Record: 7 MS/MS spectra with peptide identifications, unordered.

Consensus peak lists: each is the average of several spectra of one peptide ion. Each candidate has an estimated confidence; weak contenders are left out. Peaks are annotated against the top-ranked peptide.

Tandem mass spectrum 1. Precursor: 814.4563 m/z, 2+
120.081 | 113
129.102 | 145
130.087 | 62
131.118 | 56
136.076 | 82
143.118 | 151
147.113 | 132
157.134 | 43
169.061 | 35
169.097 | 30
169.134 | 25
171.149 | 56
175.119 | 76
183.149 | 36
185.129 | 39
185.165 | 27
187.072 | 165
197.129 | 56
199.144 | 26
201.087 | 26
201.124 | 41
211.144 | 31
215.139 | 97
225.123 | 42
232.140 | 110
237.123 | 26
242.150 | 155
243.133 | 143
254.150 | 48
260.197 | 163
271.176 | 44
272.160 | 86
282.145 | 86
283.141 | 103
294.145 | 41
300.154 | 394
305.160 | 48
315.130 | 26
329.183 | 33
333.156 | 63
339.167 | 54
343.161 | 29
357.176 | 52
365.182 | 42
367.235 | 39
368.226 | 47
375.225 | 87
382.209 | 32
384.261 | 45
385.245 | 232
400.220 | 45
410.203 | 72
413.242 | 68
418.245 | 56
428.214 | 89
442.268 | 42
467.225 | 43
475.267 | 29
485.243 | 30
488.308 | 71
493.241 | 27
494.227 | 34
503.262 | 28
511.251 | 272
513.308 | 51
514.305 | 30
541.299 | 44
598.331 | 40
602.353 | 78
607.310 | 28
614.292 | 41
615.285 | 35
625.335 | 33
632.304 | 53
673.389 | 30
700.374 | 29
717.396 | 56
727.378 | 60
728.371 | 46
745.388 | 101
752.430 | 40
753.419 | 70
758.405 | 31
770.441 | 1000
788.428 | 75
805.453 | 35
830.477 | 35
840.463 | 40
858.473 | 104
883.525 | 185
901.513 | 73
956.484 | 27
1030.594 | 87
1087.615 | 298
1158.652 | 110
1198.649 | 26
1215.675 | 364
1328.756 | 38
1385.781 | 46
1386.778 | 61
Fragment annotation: 120.081 immonium F, 129.102 y1-H2O, 130.087 y1-NH3, 147.113 y1, 169.097 internal-PA, 183.149 internal-IP-CO, 187.072 internal-Q(+0.98)G, 211.144 internal-IP, 215.139 a2, 225.123 b2-H2O, 242.150 internal-IGA, 243.133 b2, 260.197 y2, 272.160 a3, 282.145 b3-H2O, 283.141 internal-PAN, 300.154 b3, 333.156 internal-GAGF, 343.161 internal-NLD, 357.176 internal-Q(+0.98)GIG, 375.225 y3, 385.245 a4, 413.242 b4, 442.268 y8^2+, 488.308 y4, 511.251 internal-PANLD, 513.308 a6, 514.305 a6 isotope, 541.299 b6, 602.353 y5, 673.389 y6, 717.396 a8, 727.378 b8-H2O, 728.371 b8-H2O isotope, 745.388 b8, 752.430 y7-H2O, 753.419 y7-NH3, 770.441 y7, 805.453 p-H2O^2+, 830.477 a9, 840.463 b9-H2O, 858.473 b9, 883.525 y8, 1030.594 y9, 1087.615 y10, 1158.652 y11, 1198.649 y12-NH3, 1215.675 y12, 1328.756 y13, 1385.781 y14, 1386.778 y14 isotope
What it could be: {"IQ(+0.98)GIGAGFIPANLDLK": "near certain"}
Monoisotopic mass: 1626.8981 Da | Matched intensity: 72% | Bonds covered: 14 of 15 | From protein: Cysteine synthase A (cysK, P0ABK5) | Taxon: Escherichia coli

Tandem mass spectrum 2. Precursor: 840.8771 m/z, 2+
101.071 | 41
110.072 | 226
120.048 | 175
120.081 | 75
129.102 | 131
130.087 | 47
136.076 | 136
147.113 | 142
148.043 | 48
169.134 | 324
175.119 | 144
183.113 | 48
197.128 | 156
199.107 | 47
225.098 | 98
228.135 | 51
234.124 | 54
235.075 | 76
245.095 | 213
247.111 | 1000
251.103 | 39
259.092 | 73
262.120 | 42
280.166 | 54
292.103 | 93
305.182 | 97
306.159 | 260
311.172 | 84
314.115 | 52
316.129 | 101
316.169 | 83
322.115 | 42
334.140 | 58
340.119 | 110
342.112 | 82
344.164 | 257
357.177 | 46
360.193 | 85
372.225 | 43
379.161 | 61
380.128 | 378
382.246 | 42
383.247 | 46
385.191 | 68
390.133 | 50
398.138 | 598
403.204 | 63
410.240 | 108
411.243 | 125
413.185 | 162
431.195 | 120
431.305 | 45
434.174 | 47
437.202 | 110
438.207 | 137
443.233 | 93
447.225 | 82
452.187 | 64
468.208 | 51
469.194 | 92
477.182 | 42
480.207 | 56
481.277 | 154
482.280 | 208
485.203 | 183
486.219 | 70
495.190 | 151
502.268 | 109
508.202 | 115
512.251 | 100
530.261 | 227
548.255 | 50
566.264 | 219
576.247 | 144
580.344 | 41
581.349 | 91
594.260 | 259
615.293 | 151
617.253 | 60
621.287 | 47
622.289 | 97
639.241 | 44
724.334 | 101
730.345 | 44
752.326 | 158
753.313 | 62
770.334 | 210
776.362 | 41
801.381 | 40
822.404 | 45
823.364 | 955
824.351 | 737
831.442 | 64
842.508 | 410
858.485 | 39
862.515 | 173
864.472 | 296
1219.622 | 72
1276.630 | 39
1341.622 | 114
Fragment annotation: 110.072 immonium H, 175.119 y1, 225.098 b2, 306.159 y2, 322.115 b3-H2O, 340.119 b3, 477.182 b9^2+, 548.255 y10-H2O^2+, 615.293 y5, 1341.622 y12
What it could be: {"HSDPMSSPNIPPDMR": "very likely"}
Monoisotopic mass: 1679.7396 Da | Matched intensity: 9% | Bonds covered: 6 of 14 | From protein: Putative lipopolysaccharide biosynthesis O-acetyl transferase WbbJ (wbbJ, P37750) | Taxon: Escherichia coli

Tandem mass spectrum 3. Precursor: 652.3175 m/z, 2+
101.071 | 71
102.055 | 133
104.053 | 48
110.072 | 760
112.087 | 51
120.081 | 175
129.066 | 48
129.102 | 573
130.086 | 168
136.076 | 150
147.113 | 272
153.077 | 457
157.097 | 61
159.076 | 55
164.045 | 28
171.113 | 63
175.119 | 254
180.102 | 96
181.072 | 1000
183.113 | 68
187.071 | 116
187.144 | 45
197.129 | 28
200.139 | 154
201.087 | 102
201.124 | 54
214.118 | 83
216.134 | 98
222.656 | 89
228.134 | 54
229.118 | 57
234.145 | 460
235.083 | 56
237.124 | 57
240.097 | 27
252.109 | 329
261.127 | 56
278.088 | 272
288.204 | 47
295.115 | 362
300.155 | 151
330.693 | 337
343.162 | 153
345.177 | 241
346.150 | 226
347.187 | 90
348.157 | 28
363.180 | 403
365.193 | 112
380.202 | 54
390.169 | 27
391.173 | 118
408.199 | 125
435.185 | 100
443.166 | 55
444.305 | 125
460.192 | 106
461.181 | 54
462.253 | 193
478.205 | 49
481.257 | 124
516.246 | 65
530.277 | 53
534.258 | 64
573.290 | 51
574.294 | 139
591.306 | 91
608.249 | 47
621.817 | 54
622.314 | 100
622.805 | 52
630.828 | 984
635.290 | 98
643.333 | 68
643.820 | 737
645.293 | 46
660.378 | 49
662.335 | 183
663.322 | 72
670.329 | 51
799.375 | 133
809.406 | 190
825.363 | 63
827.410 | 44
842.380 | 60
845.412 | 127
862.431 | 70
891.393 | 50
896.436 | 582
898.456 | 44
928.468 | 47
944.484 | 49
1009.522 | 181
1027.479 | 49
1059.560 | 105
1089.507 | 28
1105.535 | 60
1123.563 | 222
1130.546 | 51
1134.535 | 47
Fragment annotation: 102.055 immonium E, 110.072 immonium H, 120.081 immonium F, 129.102 y1-H2O, 130.086 y1-NH3, 147.113 y1, 153.077 a1, 181.072 b1, 183.113 internal-IS-H2O, 200.139 internal-NI-CO, 201.087 internal-AE, 201.124 internal-IS, 216.134 y2-H2O, 228.134 internal-NI, 229.118 internal-EV, 234.145 y2, 278.088 b2-NH3, 295.115 b2, 300.155 internal-AEV, 345.177 y3-H2O, 348.157 internal-FAE, 380.202 a3, 391.173 b3-NH3, 408.199 b3, 435.185 internal-SFAE, 462.253 y4, 478.205 b4-NH3, 573.290 y5-H2O, 662.335 y6, 809.406 y7, 842.380 b7, 896.436 y8, 1009.522 y9, 1123.563 y10
What it could be: {"(+43.01)-HNISFAEVESK": "near certain"}
Monoisotopic mass: 1302.6204 Da | Matched intensity: 51% | Bonds covered: 8 of 10 | From protein: D-alanine--D-alanine ligase A (ddlA, P0A6J8) | Taxon: Escherichia coli

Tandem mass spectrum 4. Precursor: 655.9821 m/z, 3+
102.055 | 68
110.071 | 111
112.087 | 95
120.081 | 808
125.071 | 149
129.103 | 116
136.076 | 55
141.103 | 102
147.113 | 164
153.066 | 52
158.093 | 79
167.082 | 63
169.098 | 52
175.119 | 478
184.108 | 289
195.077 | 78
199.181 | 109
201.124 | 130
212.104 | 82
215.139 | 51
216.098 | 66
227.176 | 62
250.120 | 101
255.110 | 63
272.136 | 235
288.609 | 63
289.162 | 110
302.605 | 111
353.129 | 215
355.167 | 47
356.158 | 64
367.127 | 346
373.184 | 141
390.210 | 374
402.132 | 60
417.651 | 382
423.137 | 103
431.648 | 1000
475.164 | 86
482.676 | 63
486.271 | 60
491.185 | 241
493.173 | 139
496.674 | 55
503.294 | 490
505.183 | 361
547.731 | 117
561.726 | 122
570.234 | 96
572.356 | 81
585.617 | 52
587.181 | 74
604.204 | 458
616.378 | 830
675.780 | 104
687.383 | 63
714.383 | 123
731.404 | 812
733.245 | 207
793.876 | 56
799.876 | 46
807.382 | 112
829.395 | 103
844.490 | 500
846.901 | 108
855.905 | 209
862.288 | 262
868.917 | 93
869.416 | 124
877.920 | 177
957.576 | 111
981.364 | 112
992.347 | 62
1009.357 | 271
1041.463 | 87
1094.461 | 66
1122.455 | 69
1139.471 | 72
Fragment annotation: 102.055 immonium E, 112.087 immonium R-NH3, 120.081 immonium F, 141.103 internal-PA-CO, 158.093 y1-NH3, 169.098 internal-PA, 175.119 y1, 184.108 a2, 195.077 b2-NH3, 199.181 internal-LL-CO, 212.104 b2, 215.139 internal-LT, 216.098 internal-TN, 227.176 internal-LL, 272.136 y2-NH3, 289.162 y2, 373.184 y3-NH3, 390.210 y3, 486.271 y4-NH3, 503.294 y4, 585.617 y15^3+, 587.181 b6-NH3, 616.378 y5, 714.383 y6-NH3, 731.404 y6, 793.876 y13^2+, 829.395 y14^2+, 844.490 y7, 868.917 y15-H2O^2+, 869.416 y15-NH3^2+, 877.920 y15^2+, 957.576 y8, 981.364 a9, 992.347 b9-NH3, 1009.357 b9, 1094.461 a10, 1122.455 b10
What it could be: {"NPPAGEEEFLLDLLTNR with a potassium ion in place of a proton (+37.956 Da); the site is not settled": "near certain"}
From protein: Aconitate hydratase B (acnB, P36683) | Taxon: Escherichia coli

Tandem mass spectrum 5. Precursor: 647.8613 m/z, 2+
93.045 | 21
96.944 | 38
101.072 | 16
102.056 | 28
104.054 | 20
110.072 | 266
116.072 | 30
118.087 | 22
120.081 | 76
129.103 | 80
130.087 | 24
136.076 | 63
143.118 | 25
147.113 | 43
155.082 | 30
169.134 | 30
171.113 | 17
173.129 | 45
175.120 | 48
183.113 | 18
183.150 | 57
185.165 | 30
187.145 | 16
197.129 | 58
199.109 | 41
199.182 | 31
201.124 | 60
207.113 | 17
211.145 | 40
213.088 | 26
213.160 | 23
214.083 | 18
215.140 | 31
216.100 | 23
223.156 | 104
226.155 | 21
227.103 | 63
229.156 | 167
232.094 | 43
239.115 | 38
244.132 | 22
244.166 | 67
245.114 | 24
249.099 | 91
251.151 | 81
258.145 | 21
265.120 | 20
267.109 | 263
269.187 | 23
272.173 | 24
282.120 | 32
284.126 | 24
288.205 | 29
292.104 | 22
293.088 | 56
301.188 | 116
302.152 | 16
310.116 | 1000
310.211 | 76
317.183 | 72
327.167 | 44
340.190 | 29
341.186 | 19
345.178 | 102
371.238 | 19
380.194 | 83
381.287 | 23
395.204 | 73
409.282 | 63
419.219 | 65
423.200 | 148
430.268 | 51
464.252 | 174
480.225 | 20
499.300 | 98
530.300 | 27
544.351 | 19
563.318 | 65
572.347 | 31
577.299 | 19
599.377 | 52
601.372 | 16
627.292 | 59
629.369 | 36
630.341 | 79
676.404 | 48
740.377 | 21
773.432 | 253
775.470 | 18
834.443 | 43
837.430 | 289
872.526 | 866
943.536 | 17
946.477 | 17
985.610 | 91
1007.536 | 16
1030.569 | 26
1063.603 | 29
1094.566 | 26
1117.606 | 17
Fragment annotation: 102.056 immonium E, 110.072 immonium H, 129.103 y1-H2O, 130.087 y1-NH3, 136.076 immonium Y, 147.113 y1, 155.082 internal-GP, 169.134 internal-PV-CO, 183.150 internal-IP-CO, 185.165 internal-VL-CO, 197.129 internal-PV, 211.145 internal-IP, 213.160 internal-VL, 223.156 internal-HI-CO, 226.155 y2-H2O, 244.166 y2, 251.151 internal-HI, 282.120 a2, 292.104 b2-H2O, 301.188 y3, 310.116 b2, 310.211 internal-IPV, 395.204 a3, 409.282 internal-PVLV, 423.200 b3, 464.252 y4, 563.318 y5, 572.347 internal-PVLVY, 629.369 internal-PVLVYG, 676.404 y6, 775.470 y7, 872.526 y8, 985.610 y9
What it could be: {"(+43.01)-EHIPVLVYGPK": "near certain"}
Monoisotopic mass: 1293.7081 Da | Matched intensity: 55% | Bonds covered: 9 of 10 | From protein: Phosphopentomutase (deoB, P0A6K6) | Taxon: Escherichia coli

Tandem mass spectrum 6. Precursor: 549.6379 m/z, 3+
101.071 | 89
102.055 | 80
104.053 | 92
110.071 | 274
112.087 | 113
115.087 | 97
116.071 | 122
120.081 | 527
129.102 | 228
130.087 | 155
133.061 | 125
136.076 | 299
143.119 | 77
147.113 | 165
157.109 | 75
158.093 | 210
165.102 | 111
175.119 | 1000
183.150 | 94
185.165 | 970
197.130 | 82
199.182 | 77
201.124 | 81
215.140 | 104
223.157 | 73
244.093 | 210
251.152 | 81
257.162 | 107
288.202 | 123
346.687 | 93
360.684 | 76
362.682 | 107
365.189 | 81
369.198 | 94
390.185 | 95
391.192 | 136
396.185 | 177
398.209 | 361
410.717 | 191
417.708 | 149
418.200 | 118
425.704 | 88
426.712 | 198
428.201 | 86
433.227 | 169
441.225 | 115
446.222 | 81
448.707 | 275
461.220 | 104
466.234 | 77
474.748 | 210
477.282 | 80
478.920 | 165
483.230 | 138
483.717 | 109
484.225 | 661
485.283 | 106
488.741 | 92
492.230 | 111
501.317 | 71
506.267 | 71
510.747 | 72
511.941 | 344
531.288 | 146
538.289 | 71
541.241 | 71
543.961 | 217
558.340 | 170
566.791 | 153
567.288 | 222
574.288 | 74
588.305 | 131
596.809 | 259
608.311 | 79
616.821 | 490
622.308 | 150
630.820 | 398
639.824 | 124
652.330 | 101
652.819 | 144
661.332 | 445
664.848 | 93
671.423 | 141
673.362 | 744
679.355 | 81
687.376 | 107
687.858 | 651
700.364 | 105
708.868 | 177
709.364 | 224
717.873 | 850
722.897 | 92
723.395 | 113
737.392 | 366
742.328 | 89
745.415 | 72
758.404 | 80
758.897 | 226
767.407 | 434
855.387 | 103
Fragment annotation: 101.071 immonium Q, 112.087 immonium R-NH3, 157.109 y1-H2O, 158.093 y1-NH3, 175.119 y1, 185.165 a2, 251.152 y5^2+, 257.162 y2-NH3, 441.225 y12^3+, 478.920 y13^3+, 501.317 y5, 511.941 y14^3+, 543.961 p-NH3^3+, 558.340 y6, 574.288 b5-H2O, 652.330 y12-H2O^2+, 652.819 y12-NH3^2+, 661.332 y12^2+, 671.423 y7, 708.868 y13-H2O^2+, 709.364 y13-NH3^2+, 717.873 y13^2+, 758.404 y14-H2O^2+, 758.897 y14-NH3^2+, 767.407 y14^2+
What it could be: {"LVLEVQQQLGGGIVR plus a potassium ion in place of a proton (+37.956 Da), site not determined": "near certain"}
From protein: ATP synthase subunit beta (atpD, P0ABB4) | Taxon: Escherichia coli

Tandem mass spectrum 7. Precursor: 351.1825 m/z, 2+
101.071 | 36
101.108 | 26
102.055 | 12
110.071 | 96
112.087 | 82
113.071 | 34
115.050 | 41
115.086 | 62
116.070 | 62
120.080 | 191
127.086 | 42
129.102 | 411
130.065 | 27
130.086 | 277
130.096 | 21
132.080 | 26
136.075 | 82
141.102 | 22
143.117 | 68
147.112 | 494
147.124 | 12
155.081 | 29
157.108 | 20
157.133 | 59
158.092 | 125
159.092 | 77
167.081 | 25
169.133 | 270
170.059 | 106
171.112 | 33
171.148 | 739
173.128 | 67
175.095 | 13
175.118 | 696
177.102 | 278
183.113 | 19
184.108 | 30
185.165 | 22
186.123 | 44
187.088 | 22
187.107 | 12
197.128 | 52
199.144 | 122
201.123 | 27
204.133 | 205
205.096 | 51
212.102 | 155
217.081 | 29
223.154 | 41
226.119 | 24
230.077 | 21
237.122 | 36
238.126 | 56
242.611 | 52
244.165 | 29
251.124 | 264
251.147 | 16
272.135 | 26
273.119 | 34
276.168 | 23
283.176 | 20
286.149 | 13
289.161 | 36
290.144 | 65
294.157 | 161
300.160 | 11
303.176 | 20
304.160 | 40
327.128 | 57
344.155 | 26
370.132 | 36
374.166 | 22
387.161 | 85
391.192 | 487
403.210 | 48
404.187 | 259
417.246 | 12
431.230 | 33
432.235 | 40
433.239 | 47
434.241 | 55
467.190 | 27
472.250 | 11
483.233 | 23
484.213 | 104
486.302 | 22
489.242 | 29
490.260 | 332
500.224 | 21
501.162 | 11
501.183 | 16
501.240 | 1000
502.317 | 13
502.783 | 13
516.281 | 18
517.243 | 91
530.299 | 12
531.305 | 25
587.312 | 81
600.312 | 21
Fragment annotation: 102.055 immonium E, 112.087 immonium R-NH3, 115.050 b2, 157.108 y1-H2O, 158.092 y1-NH3, 175.118 y1, 184.108 a3, 212.102 b3, 237.122 y4-NH3^2+, 286.149 y2-H2O, 294.157 y5^2+, 304.160 y2, 374.166 y3-NH3, 391.192 y3, 472.250 y4-H2O, 490.260 y4, 587.312 y5
What it could be: {"GGPVSER": "near certain"}
Monoisotopic mass: 700.3504 Da | Matched intensity: 25% | Bonds covered: 5 of 6 | From protein: Regulator of sigma-E protease RseP (rseP, P0AEH1) | Taxon: Escherichia coli

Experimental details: The sample was taken from Escherichia coli. Precursors were fragmented using HCD.